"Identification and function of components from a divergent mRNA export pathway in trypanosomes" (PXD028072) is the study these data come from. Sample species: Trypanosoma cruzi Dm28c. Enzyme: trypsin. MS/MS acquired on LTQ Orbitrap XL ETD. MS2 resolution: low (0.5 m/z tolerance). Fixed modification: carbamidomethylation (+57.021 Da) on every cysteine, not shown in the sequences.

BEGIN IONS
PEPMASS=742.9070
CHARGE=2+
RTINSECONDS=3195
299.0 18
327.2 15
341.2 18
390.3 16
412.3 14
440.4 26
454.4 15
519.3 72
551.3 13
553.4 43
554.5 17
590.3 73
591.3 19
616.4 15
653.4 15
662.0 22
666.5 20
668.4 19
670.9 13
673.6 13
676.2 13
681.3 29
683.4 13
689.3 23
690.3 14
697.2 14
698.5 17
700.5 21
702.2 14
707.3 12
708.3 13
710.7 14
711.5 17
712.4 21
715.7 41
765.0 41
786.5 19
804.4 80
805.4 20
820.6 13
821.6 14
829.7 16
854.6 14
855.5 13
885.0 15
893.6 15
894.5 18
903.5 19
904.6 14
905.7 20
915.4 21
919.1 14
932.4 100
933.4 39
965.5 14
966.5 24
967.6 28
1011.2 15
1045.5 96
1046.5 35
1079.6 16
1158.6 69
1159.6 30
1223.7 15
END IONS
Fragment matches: 390.3 is y3 +QSR | 519.3 is y4 +E | 590.3 is y5 +A | 689.3 is y6 +V | 804.4 is y7 +S(+27.99) | 932.4 is y8 +Q | 1045.5 is y9 +L | 1158.6 is y10 +I | 707.3 is y13^2 +VGV | 327.2 is b4 | 440.4 is b5 +I | 553.4 is b6 +L | 681.3 is b7 +Q | 966.5 is b10 +S(+27.99)VA | 1223.7 is b12 +EQ | 915.4 is y8-17 | 412.3 is a5 | 653.4 is a7 | 554.5 is b6 13C | 591.3 is y5 13C | 805.4 is y7 13C | 933.4 is y8 13C | 1046.5 is y9 13C | 1159.6 is y10 13C
Rank 1: AVGVILQS(+27.99)VAEQSR 90%
Modified residues: formylation on S8
Formula: C63H109N19O22
Calculated monoisotopic mass: 1483.7995 Da
Precursor mass error: -0.0 ppm
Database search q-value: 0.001
Precursor neutral mass: 1483.799 Da